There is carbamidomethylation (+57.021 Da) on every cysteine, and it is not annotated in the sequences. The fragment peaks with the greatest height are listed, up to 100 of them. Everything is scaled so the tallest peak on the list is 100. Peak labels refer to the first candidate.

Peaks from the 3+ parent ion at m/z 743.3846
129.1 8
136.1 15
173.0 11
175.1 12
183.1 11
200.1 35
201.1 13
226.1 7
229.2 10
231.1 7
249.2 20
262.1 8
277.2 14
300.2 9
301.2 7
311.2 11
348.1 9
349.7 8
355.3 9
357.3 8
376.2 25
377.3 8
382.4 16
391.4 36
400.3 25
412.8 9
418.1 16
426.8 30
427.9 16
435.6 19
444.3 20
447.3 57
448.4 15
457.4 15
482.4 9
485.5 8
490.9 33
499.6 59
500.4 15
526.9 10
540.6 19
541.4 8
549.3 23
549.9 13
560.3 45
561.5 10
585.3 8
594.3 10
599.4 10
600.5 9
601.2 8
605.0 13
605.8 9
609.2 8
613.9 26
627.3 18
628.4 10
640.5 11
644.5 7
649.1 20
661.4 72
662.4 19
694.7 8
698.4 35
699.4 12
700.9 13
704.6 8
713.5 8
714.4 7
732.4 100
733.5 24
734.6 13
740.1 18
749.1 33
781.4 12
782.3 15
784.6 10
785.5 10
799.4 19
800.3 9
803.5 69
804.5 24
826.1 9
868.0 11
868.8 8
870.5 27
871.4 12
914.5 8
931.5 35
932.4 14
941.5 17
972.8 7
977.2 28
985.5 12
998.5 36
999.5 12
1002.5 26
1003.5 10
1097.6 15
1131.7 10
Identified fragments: nothing assigned
Leading candidate: no peptide assigned

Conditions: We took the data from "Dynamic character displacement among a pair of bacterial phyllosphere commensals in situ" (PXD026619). The study covers Rhizobium sp. Leaf68 and Sphingomonas sp. Leaf257. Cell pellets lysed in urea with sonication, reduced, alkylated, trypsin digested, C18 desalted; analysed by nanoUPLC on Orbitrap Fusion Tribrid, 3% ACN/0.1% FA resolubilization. The protease here was trypsin. Fragment spectra were generated by HCD and measured on Orbitrap Fusion. Expect fragment mass errors of up to 0.5 m/z.